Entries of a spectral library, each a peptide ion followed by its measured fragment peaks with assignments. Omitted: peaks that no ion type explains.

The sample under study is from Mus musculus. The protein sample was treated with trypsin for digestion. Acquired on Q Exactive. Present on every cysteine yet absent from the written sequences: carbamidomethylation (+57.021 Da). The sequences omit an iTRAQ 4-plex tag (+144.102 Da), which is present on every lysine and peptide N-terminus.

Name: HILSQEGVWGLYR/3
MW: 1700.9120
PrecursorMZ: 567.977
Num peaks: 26
101.071 13 immonium Q
102.055 14 immonium E
110.071 23 immonium H
136.076 66 immonium Y
145.108 29 intact tag
158.092 13 y1-NH3
159.092 53 immonium W
175.119 58 y1
187.071 11 internal EG
244.107 9 internal WG
282.168 25 b1
321.155 22 y2-NH3
338.182 14 y2
339.173 17 y5-NH3 2+
395.252 43 b2
451.266 11 y3
508.287 72 y4
508.336 34 b3
577.358 25 b4-H2O
694.367 100 y5
723.428 10 b5
793.437 10 y6
850.456 33 y7
852.471 10 b6
909.492 19 b7
979.502 14 y8
Probability: 99%

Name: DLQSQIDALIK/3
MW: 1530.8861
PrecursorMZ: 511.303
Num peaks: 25
101.071 7 immonium Q
145.108 15 intact tag
159.076 6 internal DA-CO
187.071 6 internal DA
198.087 5 internal QS-H2O
216.097 8 internal QS
229.118 8 internal ID
260.136 11 b1
291.215 100 y1
300.155 11 internal IDA
373.220 20 b2
404.299 83 y2
473.284 11 a3
501.279 50 b3
517.383 29 y3
570.300 18 b4-H2O
588.311 13 b4
588.421 23 y4
698.357 18 b5-H2O
703.447 28 y5
716.370 31 b5
816.528 5 y6
927.461 6 b7-NH3
944.481 11 b7
1015.519 7 b8
Probability: 99%

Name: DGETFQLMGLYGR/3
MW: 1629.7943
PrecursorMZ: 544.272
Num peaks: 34
101.071 12 immonium Q
102.055 4 immonium E
104.053 10 immonium M
120.081 86 immonium F
136.076 25 immonium Y
145.109 10 intact tag
158.092 10 y1-NH3
175.119 23 y1
189.069 5 internal MG
215.113 9 y2-NH3
232.140 9 y2
260.136 16 b1
276.134 5 internal FQ
302.153 11 internal LMG
378.177 15 y3-NH3
395.203 22 y3
418.205 7 a3
446.200 33 b3
508.288 14 y4
519.253 5 a4
529.237 49 b4-H2O
547.248 63 b4
565.309 100 y5
666.321 15 a5
676.306 14 b5-H2O
694.317 33 b5
696.349 79 y6
794.382 10 a6
804.365 5 b6-H2O
809.434 40 y7
822.375 63 b6
920.467 4 y8-NH3
935.458 9 b7
937.490 7 y8
Probability: 99%

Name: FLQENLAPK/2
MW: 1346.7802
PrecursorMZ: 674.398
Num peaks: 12
120.081 12 immonium F
145.108 40 intact tag
264.183 6 a1
291.215 57 y1
292.178 21 b1
388.268 100 y2
405.263 10 b2
459.306 18 y3
533.321 16 b3
662.364 9 b4
776.407 27 b5
889.491 12 b6
Probability: 99%

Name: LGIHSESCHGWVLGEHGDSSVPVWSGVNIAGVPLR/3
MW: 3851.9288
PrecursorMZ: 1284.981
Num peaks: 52
110.071 43 immonium H
145.109 14 intact tag
159.092 13 immonium W
169.133 13 internal VP-CO
175.119 22 y1
195.087 12 internal HG
197.128 10 internal VP
258.193 11 b1
271.175 7 y5 2+
306.120 8 internal GEH-H2O
310.114 16 internal HGD
315.214 24 b2
324.130 9 internal GEH
368.229 29 y3-NH3
385.255 30 y3
400.304 51 a3
428.298 66 b3
527.263 7 internal PVWSG
537.363 21 a4
541.345 13 y5
565.358 31 b4
611.790 40 b10 2+
612.382 15 y6
626.329 6 internal PVWSGV
634.380 7 b5-H2O
652.389 8 b5
704.831 10 b11 2+
725.467 10 y7
754.365 14 b12 2+
763.423 9 b6-H2O
781.433 20 b6
822.480 9 y8-NH3
839.507 12 y8
868.464 7 b7
903.940 7 b15 2+
938.575 7 y9
995.599 21 y10
1000.504 7 a8
1010.487 7 b8-H2O
1028.491 12 b8
1058.491 7 b18 2+
1058.996 11 b18 2+ M+1
1082.630 38 y11
1136.523 10 b20-H2O 2+
1137.552 11 a9
1165.550 11 b9
1222.567 13 b10
1268.712 31 y12
1380.656 13 a11
1408.655 14 b11
1464.832 100 y14
1737.959 8 y17
Probability: 99%